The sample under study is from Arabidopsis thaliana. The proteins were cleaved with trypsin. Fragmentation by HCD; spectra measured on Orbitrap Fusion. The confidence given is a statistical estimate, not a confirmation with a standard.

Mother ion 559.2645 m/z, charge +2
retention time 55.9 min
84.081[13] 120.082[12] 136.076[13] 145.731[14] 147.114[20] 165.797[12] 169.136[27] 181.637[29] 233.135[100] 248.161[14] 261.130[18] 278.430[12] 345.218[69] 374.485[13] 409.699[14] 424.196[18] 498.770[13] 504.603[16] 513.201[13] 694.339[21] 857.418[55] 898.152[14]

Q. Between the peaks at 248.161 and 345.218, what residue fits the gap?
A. A difference of 97.057 is observed; it matches proline (P), residue mass 97.053.

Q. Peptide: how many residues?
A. It contains 9 residues.

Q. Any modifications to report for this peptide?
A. Yes. To be listed: oxidation on M1.

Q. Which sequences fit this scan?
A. M[+15.9949]IYSFDPTK
Probability: 99%

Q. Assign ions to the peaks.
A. imm(K-NH3) = 84.08; imm(F) = 120.08; imm(Y) = 136.08; y1 = 147.11; a2 = 233.14; y2 = 248.16; b2 = 261.13; y3 = 345.22; b3 = 424.20; y6 = 694.34; y7 = 857.42

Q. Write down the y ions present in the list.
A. y1, y2, y3, y6 and y7.

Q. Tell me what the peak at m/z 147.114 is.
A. m/z 147.114 = y1; the last residue (K), charge 1+.

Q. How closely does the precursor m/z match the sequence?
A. From the calculated m/z, 559.2654, an error of -1.5 ppm follows.

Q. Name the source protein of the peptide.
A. Carotenoid 9,10(9',10')-cleavage dioxygenase 1 (CCD1, O65572), residues 299 to 307; the same sequence is also encoded elsewhere (other genes: 2).